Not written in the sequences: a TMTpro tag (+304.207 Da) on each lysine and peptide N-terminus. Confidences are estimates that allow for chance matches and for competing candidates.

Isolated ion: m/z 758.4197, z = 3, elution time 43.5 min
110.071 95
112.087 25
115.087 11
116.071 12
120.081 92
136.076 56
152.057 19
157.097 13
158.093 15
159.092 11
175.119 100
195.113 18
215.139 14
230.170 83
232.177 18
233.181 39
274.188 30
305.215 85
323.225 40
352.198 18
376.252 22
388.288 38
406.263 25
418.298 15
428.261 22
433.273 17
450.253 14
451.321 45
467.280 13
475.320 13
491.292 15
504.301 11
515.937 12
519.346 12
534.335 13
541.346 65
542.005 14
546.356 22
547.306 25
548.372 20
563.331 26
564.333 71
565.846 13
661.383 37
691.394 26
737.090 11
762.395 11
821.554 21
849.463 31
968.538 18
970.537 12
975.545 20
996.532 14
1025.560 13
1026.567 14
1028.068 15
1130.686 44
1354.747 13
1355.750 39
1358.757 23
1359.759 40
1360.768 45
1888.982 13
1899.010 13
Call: TLGDTGFM[Oxidation]PPDKITR
Match probability: 99%
Mods: oxidation on M8; Molecular formula: C88[13C]14H167N21[15N]4O30S; Intensity explained: 31%; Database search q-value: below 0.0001; From protein: Serine/threonine-protein phosphatase PGAM5, mitochondrial (PGAM5, Q96HS1); Species: Homo sapiens; Residues the ladder does not order: G3-D4, T5-G6, P9-D11, K12-T14
Fragment ions:
ion	m/z
imm. R-NH3	112.087
imm. F	120.081
y1-NH3	158.093
y1	175.119
cleaved tag	305.215
b1	406.263
b2	519.346
a3	548.372
y7 2+	565.846
b4	691.394
precursor-CH4SO 3+	737.090
y4	821.554
b6	849.463
a7	968.538
b7	996.532
y7	1130.686

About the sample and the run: The sample derives from Homo sapiens. Recorded for this sample: strain: LNCaP; material: nuclear lysate. Proteins were digested with trypsin. Instrument: Orbitrap Exploris 480; fragmentation: HCD.